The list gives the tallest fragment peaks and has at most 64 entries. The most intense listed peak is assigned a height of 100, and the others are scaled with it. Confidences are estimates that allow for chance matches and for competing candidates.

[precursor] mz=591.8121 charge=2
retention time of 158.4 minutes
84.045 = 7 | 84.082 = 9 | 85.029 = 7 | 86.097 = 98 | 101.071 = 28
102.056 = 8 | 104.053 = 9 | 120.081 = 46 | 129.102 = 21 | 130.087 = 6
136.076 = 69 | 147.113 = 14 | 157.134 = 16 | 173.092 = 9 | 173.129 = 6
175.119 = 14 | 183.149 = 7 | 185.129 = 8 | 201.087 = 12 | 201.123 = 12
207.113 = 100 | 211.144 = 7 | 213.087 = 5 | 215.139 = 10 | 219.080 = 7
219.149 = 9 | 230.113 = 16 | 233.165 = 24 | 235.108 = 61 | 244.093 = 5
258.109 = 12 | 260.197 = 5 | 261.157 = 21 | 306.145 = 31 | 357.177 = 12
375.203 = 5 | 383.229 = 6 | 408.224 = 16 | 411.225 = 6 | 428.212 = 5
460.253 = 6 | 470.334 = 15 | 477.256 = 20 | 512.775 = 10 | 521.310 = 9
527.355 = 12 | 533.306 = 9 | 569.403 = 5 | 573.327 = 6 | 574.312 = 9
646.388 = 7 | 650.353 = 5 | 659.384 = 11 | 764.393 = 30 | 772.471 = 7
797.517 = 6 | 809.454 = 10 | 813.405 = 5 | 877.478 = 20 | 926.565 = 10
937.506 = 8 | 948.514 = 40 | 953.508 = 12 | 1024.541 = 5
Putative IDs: {"AYAINELFNK": "secure, 99%"}
Modified residues: none | Formula: C55H83N13O16 | Precursor mass error: +1.3 ppm | Backbone bonds with an ion: 8 of 9 | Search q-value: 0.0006 | Precursor neutral mass: 1181.610 Da | Order not shown by the fragments: A1-Y2
Fragment annotation: immonium E-18 at 84.045 | immonium K-17 at 84.082 | immonium L/I at 86.097 | immonium E at 102.056 | immonium F at 120.081 | y1-18 at 129.102 | y1-17 at 130.087 | immonium Y at 136.076 | y1 at 147.113 | internal AI-28 at 157.134 | internal AI at 185.129 | a2 at 207.113 | b2 at 235.108 | internal NE at 244.093 | y2 at 261.157 | b3 at 306.145 | internal INE at 357.177 | internal LFN at 375.203 | y3 at 408.224 | internal AINE at 428.212 | y4 at 521.310 | y5 at 650.353 | y6 at 764.393 | y7 at 877.478 | y8 at 948.514

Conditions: Conditions of this sample: organism: Synechococcus; treatment: cyanophage infection. Proteolysis was carried out with trypsin. Precursors were fragmented using HCD; instrument: Q Exactive.